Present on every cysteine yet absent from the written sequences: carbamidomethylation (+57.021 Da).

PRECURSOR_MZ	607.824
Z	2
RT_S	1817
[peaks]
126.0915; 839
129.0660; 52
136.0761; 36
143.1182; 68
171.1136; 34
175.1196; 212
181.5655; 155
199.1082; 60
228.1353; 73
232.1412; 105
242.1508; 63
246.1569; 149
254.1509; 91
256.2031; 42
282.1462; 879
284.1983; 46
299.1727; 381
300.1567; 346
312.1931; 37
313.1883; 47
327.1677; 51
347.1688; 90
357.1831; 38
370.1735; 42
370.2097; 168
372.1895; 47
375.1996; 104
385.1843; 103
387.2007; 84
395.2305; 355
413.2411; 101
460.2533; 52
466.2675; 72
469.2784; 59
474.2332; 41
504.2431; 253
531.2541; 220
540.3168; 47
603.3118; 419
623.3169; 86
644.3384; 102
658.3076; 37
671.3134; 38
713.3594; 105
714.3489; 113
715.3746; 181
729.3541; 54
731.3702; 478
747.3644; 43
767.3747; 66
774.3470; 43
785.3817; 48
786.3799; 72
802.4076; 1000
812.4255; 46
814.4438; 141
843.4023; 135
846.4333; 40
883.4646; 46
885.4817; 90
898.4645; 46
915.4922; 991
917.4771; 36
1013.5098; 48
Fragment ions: 175.12 y1+ +R; 246.16 y2+ +A; 375.20 y3+ +E; 504.24 y4+ +E; 603.31 y5+ +V; 731.37 y6+ +Q; 802.41 y7+ +A; 915.49 y8+ +L; 300.16 b2+ +EK[Acetyl]; 413.24 b3+ +L; 713.36 y6-H2O+; 714.35 y6-NH3+; 785.38 y7-NH3+; 898.46 y8-NH3+; 282.15 b2-H2O+; 395.23 b3-H2O+; 466.27 b4-H2O+; 228.14 int QV; 256.20 int K[Acetyl]L-CO; 284.20 int K[Acetyl]L; 299.17 int AQV; 313.19 int LAQ; 126.09 Imm-K(ac)-NH3; 143.12 Imm-K(ac)
Proposed sequence: EK[Acetyl]LAQVEEAR
ID confidence: secure, 99%
Alternatives: none
Elemental formula: C51H87N15O19 | Calculated mass: 1213.6303 Da | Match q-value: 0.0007 | Organism: Saccharomyces cerevisiae | Neutral mass: 1213.633 Da | Residues whose order the peaks leave open: E1-K2

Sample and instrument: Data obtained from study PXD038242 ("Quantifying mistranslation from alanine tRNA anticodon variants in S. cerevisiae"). The sample was sourced from Saccharomyces cerevisiae. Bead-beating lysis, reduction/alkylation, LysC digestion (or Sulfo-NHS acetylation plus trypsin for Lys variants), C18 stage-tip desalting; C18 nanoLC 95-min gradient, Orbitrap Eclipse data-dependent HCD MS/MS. The sample: material: cells; medium: medium lacking leucine and uracil. The proteins had been digested by trypsin. Instrument: Orbitrap Eclipse (fragmentation by HCD).